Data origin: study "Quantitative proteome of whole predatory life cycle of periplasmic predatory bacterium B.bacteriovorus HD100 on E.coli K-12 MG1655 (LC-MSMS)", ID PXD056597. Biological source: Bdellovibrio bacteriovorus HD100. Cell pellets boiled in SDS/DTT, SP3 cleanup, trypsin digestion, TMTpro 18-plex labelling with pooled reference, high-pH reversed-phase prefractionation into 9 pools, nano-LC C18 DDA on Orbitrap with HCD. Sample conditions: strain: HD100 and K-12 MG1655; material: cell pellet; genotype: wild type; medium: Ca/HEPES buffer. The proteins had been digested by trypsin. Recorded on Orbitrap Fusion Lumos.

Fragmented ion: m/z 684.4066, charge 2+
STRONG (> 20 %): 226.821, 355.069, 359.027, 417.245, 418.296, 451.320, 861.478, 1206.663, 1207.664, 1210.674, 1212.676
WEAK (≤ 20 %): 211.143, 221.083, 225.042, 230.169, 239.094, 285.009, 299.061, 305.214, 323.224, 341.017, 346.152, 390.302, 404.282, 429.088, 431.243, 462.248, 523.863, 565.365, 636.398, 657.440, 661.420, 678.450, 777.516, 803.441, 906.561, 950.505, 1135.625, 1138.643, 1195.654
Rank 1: (+304.21)-LFIVEVMGR (probable, 90%)
Modified residues: a TMTpro tag on the N-terminus
Monoisotopic mass: 1366.7967 Da
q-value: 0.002
From protein: ATP-dependent 6-phosphofructokinase (pfkA, Q6MI00)
Position in protein: 171-179
Protein's organism: Bdellovibrio bacteriovorus
Neutral mass: 1366.799 Da
Residues whose order the peaks leave open: V6-R9
Interpreted peaks: 418.296 = b1, 950.505 = y8, 678.450 = b3, 906.561 = b5, 565.365 = b2, 305.214 = tag ion, 462.248 = y4, 777.516 = b4, 390.302 = a1, 346.152 = y3-NH3, 803.441 = y7